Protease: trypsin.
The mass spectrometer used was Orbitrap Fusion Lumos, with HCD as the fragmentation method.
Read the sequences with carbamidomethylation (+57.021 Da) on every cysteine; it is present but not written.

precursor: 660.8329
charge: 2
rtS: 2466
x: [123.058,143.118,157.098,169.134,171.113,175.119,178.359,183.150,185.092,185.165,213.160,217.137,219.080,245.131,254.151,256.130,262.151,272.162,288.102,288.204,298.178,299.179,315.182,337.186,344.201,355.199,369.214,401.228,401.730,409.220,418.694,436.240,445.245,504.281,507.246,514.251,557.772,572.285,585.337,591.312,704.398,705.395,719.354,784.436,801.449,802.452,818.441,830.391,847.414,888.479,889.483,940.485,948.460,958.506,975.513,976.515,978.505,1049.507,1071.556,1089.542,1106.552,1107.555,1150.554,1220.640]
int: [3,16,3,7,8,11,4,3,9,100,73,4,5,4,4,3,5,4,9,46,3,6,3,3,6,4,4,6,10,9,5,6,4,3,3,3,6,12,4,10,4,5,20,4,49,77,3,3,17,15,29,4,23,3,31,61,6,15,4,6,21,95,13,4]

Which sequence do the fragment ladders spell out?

Precursor m/z 660.8329, charge 2+, neutral mass 1319.651 Da.

y ions in order from the C-terminus, measured from water plus a proton (19.018):
y1 175.119: +156.101 = R
y2 262.151: +87.032 = S
y3 409.220: +147.069 = F
y4 572.285: +163.065 = Y
y5 719.354: +147.069 = F
y6 847.414: +128.060 = Q
y7 948.460: +101.046 = T
y8 1049.507: +101.047 = T
y9 1150.554: +101.047 = T
From the final y ion to the whole peptide (MH+): 170.10 = a gap that could be A + V, or G + L/I

Start at 1.007 (a proton) and follow the b series from the N-terminus:
b2 171.113: +170.106 = a gap that could be A + V, or G + L/I
b3 272.162: +101.049 = T

These steps get as far as (170.106 Da)TTTQFYFSR, leaving the gaps open.

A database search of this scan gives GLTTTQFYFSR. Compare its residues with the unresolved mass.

GL accounts for the 170.106 gap (calc. 170.106).
Total: 1319.651 Da calculated, 1319.651 Da from the precursor.

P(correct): 0.99
Peak labels: a2 143.12, b2 171.11, y1 175.12, b3-H2O 254.15, y2 262.15, b3 272.16, b4-H2O 355.20, y3 409.22, y4 572.29, y5 719.35, y6-NH3 830.39, y6 847.41, y7 948.46, y8 1049.51, y9 1150.55
Further peaks fit a co-eluting peptide: VIMSSPLSTDLR, charge 2, m/z 659.86; its peaks: b2 213.16, y2 288.20, b3 344.20, y4 504.28, y5 591.31, y6 704.40, y7 801.45, y8 888.48, y9 975.51, y10 1106.55